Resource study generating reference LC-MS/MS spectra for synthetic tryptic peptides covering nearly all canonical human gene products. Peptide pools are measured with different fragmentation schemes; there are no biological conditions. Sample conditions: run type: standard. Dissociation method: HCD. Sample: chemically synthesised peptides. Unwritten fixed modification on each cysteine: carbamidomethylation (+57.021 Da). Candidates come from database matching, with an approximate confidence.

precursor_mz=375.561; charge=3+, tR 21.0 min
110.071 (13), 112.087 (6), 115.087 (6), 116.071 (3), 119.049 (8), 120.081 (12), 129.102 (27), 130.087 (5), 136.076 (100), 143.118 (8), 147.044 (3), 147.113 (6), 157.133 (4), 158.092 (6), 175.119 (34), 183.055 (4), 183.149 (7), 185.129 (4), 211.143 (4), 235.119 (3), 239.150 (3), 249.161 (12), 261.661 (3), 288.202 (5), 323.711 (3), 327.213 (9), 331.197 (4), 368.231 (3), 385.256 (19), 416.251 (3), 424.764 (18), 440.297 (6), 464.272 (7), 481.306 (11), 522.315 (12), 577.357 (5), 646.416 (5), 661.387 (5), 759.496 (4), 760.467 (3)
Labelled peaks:
110.07,imm. H
112.09,imm. R-NH3
136.08,imm. Y
157.13,internal-LA-CO
158.09,y1-NH3
175.12,y1
183.15,internal-PL-CO
185.13,internal-LA
211.14,internal-PL
235.12,internal-HP
249.16,a2
261.66,y4²⁺
288.20,y2
327.21,internal-AVR
331.20,y5-NH3²⁺
368.23,y3-NH3
385.26,y3
416.25,y7-NH3²⁺
424.76,y7²⁺
440.30,internal-LAVR
464.27,internal-AVRH
481.31,y8²⁺
522.32,y4
661.39,y5-NH3
Top candidate: YLAVRHPLR
Assignment confidence: 0.99
Next best: n/a
Mods: none | Formula: C52H85N17O11 | Bonds covered: 6 of 8 | Observed mass: 1123.661 Da | Order taken from the database: A3-R5